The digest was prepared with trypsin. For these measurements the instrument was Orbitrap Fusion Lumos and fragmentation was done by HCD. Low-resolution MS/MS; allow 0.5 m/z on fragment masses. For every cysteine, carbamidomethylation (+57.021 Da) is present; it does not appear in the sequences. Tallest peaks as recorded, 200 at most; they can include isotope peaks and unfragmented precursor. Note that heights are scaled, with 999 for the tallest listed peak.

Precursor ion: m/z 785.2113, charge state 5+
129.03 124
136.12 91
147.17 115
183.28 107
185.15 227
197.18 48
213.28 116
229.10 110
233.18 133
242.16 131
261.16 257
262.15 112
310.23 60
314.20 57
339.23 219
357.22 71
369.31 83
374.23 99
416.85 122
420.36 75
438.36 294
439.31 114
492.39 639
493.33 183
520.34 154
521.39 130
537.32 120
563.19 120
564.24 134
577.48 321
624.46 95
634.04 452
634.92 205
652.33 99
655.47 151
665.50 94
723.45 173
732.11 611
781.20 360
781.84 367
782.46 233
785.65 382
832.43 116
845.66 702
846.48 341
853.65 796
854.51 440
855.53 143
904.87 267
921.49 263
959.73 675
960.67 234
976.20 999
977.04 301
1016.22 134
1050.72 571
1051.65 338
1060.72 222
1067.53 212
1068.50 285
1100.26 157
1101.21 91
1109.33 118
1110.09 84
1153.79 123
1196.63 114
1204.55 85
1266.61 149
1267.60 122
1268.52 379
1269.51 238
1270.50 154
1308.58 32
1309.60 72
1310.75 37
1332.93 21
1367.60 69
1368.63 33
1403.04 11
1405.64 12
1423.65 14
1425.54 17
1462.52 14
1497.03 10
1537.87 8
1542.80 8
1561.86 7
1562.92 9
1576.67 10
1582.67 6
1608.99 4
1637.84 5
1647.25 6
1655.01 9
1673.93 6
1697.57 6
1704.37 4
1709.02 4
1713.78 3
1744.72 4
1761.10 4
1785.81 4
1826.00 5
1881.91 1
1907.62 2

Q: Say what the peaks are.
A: 147.17 [y1 +K], 537.32 [y4 +QYV], 652.33 [y5 +D], 492.39 [y8^2 +PM(+15.99)S], 1268.52 [y11 +PGM], 1367.60 [y12 +V], 853.65 [y15^2 +PLK], 1060.72 [y19^2], 563.19 [b4], 577.48 [b10^2], 1266.61 [b11 +I], 634.04 [b11^2], 732.11 [b13^2 +PV], 1561.86 [b14 +V], 845.66 [b15^2 +Q], 959.73 [b17^2 +ID], 1016.22 [b18^2 +L], 1109.33 [b20^2 +SV], 229.10 [y2-NH3], 520.34 [y4-NH3], 357.22 [b6-H2O^2], 1050.72 [b19-H2O^2], 1100.26 [b20-H2O^2], 420.36 [a3], 129.03 [a1 or y1-H2O], 781.84 [p-H2O^5], 136.12 [Imm-Y], 1267.60 [b11+i], 1269.51 [y11+i], 1368.63 [y12+i], 1562.92 [b14+i]

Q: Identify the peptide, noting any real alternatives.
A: {"RYQDAPGVEHIPVVQIDLSVPLKVPGMPM(+15.99)SDQYVK": "good, 85%", "RYQDAPGVEHIPVVQIDLSVPLKVPGM(+15.99)PMSDQYVK": "speculative, 10%"}
Same sequence; the site is what is uncertain.